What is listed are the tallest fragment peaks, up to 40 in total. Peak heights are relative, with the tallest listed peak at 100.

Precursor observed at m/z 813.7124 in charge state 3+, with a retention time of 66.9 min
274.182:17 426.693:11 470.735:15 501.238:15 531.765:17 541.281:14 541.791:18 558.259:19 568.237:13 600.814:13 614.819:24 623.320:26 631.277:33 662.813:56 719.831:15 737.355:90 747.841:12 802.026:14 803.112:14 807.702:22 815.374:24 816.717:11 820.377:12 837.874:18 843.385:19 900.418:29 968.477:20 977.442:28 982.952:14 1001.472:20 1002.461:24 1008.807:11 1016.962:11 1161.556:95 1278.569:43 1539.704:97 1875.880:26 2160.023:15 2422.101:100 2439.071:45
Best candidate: NYGERDLEIAYNTYNFSDVR [90%]
Mods: none | Formula: C107H155N29O37 | Calculated mass: 2438.1139 Da | Error: +0.6 ppm | Bond coverage: 8 of 19 | From protein: TonB-linked outer membrane protein, SusC/RagA family (SAMN05444388_11091, A0A1M5SQC9) | Position in protein: 1140-1159 | Organism: Flavobacterium johnsoniae
Labelled peaks: [(274.182, "y2"), (501.238, "y8 2+"), (558.259, "y9 2+"), (623.320, "y5"), (631.277, "y10-NH3 2+"), (662.813, "b11 2+"), (719.831, "b12 2+"), (737.355, "y6"), (807.702, "prec-H2O 3+"), (843.385, "b14-NH3 2+"), (900.418, "y7"), (977.442, "b8"), (1001.472, "y8"), (1016.962, "b17-H2O 2+"), (1161.556, "b10"), (1278.569, "y10"), (1539.704, "b13")]

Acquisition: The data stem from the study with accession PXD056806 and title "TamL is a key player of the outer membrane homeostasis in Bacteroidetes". Taxon: Flavobacterium johnsoniae. Sample details: medium: CYE medium. The proteins underwent trypsin digestion. Data were collected on timsTOF Pro.